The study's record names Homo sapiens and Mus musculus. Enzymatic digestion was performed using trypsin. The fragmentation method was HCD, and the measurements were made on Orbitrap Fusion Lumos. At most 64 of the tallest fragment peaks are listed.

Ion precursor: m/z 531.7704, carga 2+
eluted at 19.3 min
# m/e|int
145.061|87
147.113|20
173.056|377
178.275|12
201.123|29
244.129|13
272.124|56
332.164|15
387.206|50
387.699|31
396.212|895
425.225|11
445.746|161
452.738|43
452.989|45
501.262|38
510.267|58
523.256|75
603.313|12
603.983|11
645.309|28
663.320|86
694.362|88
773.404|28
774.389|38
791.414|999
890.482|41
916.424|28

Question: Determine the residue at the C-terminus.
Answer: K, lysine.

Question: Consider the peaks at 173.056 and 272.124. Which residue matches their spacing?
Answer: The gap equals 99.068 and corresponds to valine (V), which has a residue mass of 99.068.

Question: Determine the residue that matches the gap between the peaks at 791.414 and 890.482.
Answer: Subtraction gives 99.068, which matches the residue mass of valine (V) (99.068).

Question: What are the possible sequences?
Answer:
#1 [+43.0058]-EVPGNRGYK, fairly high

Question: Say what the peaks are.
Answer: 145.061 is a1, 147.113 is y1, 173.056 is b1, 244.129 is a2, 272.124 is b2, 387.699 is y7-17^2+, 396.212 is y7^2+, 425.225 is int. PGNR, 445.746 is y8^2+, 523.256 is prec-17^2+, 645.309 is int. PGNRGY, 694.362 is y6, 774.389 is y7-17, 791.414 is y7, 890.482 is y8, 916.424 is b8

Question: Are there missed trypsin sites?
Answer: Yes; the enzyme missed 1, after R6.

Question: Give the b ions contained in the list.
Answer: b1, b2 and b8.

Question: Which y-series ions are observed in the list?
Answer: y1, y6, y7 and y8.

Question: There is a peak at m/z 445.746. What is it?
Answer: The ion y8^2+ gives the peak at m/z 445.746; it corresponds to the last 8 residues (VPGNRGYK), charge 2+.